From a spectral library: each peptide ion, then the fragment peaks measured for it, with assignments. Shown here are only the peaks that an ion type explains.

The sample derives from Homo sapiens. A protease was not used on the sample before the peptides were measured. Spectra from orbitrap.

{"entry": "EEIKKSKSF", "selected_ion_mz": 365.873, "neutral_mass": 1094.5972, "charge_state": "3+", "Mz": [120.081, 166.087, 231.099, 241.083, 253.119, 303.166, 354.207, 381.214, 419.265, 422.249, 431.263, 468.246, 472.328, 596.342, 697.393, 724.437, 825.485, 912.519, 930.527, 948.553], "h": [100, 19, 4, 8, 5, 5, 6, 6, 4, 5, 3, 8, 3, 19, 3, 22, 23, 11, 25, 4], "annotation": ["imm F", "y1", "a2", "b2-18", "y2", "SKS internal", "y6-17^2", "y3", "y7^2", "b7^2", "KSKS internal", "y4", "KKSK internal", "y5", "b6-18", "y6", "b7-18", "b8-18", "b8", "y8-18"]}
Confidence: 0.99

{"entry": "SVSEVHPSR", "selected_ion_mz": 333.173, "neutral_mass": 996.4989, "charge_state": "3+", "Mz": [159.113, 167.082, 175.120, 185.092, 187.108, 189.088, 209.141, 217.083, 235.120, 237.135, 245.125, 262.152, 341.196, 342.178, 353.685, 359.205, 453.210, 479.238, 496.264, 595.333, 724.375, 811.404], "h": [100, 6, 23, 4, 10, 19, 5, 27, 8, 11, 3, 5, 7, 11, 2, 89, 3, 2, 70, 32, 4, 12], "annotation": ["a2", "PS-18 internal", "y1", "PS internal", "b2", "SE-28 internal", "VH-28 internal", "SE internal", "HP internal", "VH internal", "y2-17", "y2", "y3-18", "y3-17", "y6-18^2", "y3", "SEVH internal", "y4-17", "y4", "y5", "y6", "y7"]}
Confidence: 0.99

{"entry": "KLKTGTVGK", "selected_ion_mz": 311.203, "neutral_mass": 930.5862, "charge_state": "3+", "Mz": [129.103, 130.087, 147.113, 187.108, 204.135, 225.161, 242.186, 303.203, 402.253, 404.253, 443.262, 461.274, 544.310, 562.322, 629.403, 672.406, 690.421, 785.489], "h": [100, 15, 13, 3, 29, 3, 4, 6, 2, 4, 2, 9, 9, 25, 2, 2, 14, 4], "annotation": ["y1-18", "y1-17", "y1", "y2-17", "y2", "b2-17", "b2", "y3", "y8^2", "y4", "y5-18", "y5", "y6-18", "y6", "b6", "y7-18", "y7", "b8"]}
Confidence: 0.99

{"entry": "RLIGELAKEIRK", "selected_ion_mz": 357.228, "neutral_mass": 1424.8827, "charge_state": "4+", "Mz": [129.103, 147.113, 159.077, 185.129, 187.072, 200.140, 215.140, 242.198, 243.136, 253.166, 270.193, 303.215, 328.709, 355.282, 383.277, 399.236, 399.271, 412.304, 416.299, 420.276, 423.272, 440.298, 442.265, 513.311, 527.331, 528.316, 541.348, 545.342, 569.342, 656.411, 673.437, 726.458, 727.448, 744.474, 857.558, 968.590, 986.599, 1043.621], "h": [78, 6, 14, 7, 18, 10, 8, 49, 4, 7, 99, 4, 7, 13, 15, 4, 3, 5, 28, 2, 2, 33, 3, 4, 6, 4, 16, 79, 24, 3, 71, 2, 5, 100, 35, 14, 5, 33], "annotation": ["y1-18", "y1", "GE-28 internal", "LA internal", "GE internal", "y3-17^2", "EL-28 internal", "a2", "EL internal", "b2-17", "b2", "y2", "y5-17^2", "a3", "b3", "EIR internal", "y3-17", "a4", "y3", "y7-18^2", "b4-17", "b4", "ELAK internal", "y9-18^2", "y4-18", "y4-17", "a5", "y4", "b5", "y5-17", "y5", "y6-18", "y6-17", "y6", "y7", "y8-18", "y8", "y9"]}
Confidence: 0.99

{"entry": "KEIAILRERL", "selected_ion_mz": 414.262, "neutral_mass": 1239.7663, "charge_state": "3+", "Mz": [132.102, 157.134, 185.129, 213.124, 215.140, 225.124, 227.176, 240.135, 241.118, 243.134, 270.194, 288.204, 296.161, 314.171, 343.720, 400.261, 417.247, 556.322, 669.406, 686.434, 782.491, 799.515, 853.529, 870.554, 983.638, 1094.672, 1112.681], "h": [4, 6, 5, 5, 26, 2, 2, 3, 3, 7, 2, 3, 2, 3, 2, 2, 3, 10, 21, 2, 13, 1, 25, 69, 49, 11, 100], "annotation": ["y1", "IA-28 internal", "IA internal", "b4-17^2", "EI-28 internal", "EI-18 internal", "IL internal", "b2-18", "b2-17", "EI internal", "y2-18", "y2", "EIA-18 internal", "EIA internal", "y5^2", "y6^2", "y3", "y4-17", "y5-17", "y5", "y6-17", "y6", "y7-17", "y7", "y8", "y9-18", "y9"]}
Confidence: 0.99

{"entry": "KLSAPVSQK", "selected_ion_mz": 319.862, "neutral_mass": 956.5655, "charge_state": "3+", "Mz": [129.103, 130.087, 147.113, 224.176, 242.187, 257.161, 258.146, 275.172, 329.218, 362.205, 372.261, 382.246, 383.229, 400.257, 443.263, 461.274, 469.317, 479.299, 497.310, 558.323, 596.377], "h": [100, 27, 40, 7, 9, 9, 22, 10, 8, 59, 22, 6, 12, 82, 4, 26, 5, 2, 7, 18, 1], "annotation": ["y1-18", "y1-17", "y1", "b2-18", "b2", "y2-18", "y2-17", "y2", "b3", "y3", "a4", "b4-18", "b4-17", "b4", "y4-18", "y4", "a5", "b5-18", "b5", "y5", "b6"]}
Confidence: 0.99